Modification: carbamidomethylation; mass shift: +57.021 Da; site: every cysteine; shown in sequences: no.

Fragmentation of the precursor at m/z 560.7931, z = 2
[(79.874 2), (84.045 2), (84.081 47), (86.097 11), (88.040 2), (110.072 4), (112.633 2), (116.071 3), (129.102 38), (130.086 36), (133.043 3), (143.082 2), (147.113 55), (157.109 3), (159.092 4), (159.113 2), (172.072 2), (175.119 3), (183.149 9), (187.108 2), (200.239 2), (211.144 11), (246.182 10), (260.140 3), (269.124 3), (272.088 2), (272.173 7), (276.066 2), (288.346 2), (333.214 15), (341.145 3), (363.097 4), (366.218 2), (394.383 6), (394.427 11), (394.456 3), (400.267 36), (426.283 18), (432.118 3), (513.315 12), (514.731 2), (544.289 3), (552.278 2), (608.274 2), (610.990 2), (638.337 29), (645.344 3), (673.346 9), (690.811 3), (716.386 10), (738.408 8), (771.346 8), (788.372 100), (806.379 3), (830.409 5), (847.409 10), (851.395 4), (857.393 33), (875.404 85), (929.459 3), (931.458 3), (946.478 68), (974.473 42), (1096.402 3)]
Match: RLGVSCDSVK
Certainty: confident, 99%
Could also be: none
Precursor error: +0.9 ppm
Share of listed intensity explained: 75%
Bond coverage: 7 of 9
Protein match: Malate dehydrogenase (G4V7Z7)
Residues: 170-179
Observed mass: 1119.572 Da
Residues the ladder does not order: R1-L2, G3-V4
Fragment assignments:
mz,ion
788.372,b7
875.404,b8
946.478,a9
147.113,y1
84.081,imm. K-NH3
974.473,b9
129.102,y1-H2O
130.086,y1-NH3
857.393,b8-H2O
426.283,b4
333.214,y3
513.315,b5
86.097,imm. L/I
847.409,a8
246.182,y2
673.346,b6
771.346,b7-NH3
851.395,y8
363.097,internal-SCD
133.043,imm. C(cam)
608.274,y5
159.113,internal-VS-CO
552.278,precursor-NH3²⁺
187.108,internal-VS
88.040,imm. D
276.066,internal-CD

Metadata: Organism of origin: Schistosoma mansoni. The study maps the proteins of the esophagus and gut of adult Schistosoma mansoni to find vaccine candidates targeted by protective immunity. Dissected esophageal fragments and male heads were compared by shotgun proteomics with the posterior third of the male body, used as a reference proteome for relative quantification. Proteolysis was carried out with trypsin.